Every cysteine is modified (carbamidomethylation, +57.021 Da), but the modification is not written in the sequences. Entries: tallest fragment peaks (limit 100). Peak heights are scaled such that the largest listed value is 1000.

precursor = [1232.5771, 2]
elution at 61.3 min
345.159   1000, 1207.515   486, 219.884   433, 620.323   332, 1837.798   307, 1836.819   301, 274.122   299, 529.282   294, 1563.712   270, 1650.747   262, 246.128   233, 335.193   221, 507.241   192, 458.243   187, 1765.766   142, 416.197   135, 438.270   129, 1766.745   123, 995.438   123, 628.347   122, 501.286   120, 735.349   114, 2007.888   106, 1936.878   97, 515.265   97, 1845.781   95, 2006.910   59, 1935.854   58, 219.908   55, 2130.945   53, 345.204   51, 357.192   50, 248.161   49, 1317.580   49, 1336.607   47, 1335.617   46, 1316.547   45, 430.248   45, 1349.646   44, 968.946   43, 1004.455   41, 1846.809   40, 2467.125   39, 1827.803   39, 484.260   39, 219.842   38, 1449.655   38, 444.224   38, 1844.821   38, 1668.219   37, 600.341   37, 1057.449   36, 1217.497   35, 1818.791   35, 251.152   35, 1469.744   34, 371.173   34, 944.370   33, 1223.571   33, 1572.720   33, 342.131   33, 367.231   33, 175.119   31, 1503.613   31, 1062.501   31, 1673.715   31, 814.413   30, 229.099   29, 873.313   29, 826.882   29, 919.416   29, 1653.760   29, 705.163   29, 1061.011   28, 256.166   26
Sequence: CLALAVADSPMKPDEMDLGDSTK (prob. 99%)
Molecular formula: C102H170N26O38S3
Monoisotopic mass: 2463.1331 Da
Intensity explained: 64%
Bonds covered: 16 of 22
From protein: Calcium-transporting ATPase sarcoplasmic/endoplasmic reticulum type (SERCA, P22700)
Protein positions: 561-583
Protein's organism: Drosophila melanogaster
Order not fixed by the main ion series: C1-L2, P10-M11, P13-D14, E15-M16, G19-D20, T22-K23
Annotation: y2 = 248.161 | y3 = 335.193 | y5 = 507.241 | y6 = 620.323 | y7 = 735.349 | y9 = 995.438 | y11 = 1207.515 | y12 = 1335.617 | y14 = 1563.712 | y15 = 1650.747 | y16 = 1765.766 | y17 = 1836.819 | y18 = 1935.854 | y19 = 2006.910 | b2 = 274.122 | b3 = 345.159 | b4 = 458.243 | b5 = 529.282 | b6 = 628.347 | b8 = 814.413 | b17 = 1844.821 | y17-H2O = 1818.791 | b17-NH3 = 1827.803 | a2 = 246.128 | a4 = 430.248 | a5 = 501.286 | precursor-H2O++ = 1223.571 | internal PM = 229.099 | internal ALA = 256.166 | internal PDE = 342.131

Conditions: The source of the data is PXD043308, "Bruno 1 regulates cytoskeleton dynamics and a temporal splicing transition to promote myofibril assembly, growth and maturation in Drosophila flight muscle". Species: Drosophila melanogaster. Recorded for this sample: material: flight muscle. The protease used was trypsin. The fragmentation method was HCD, and the measurements were made on Q Exactive HF.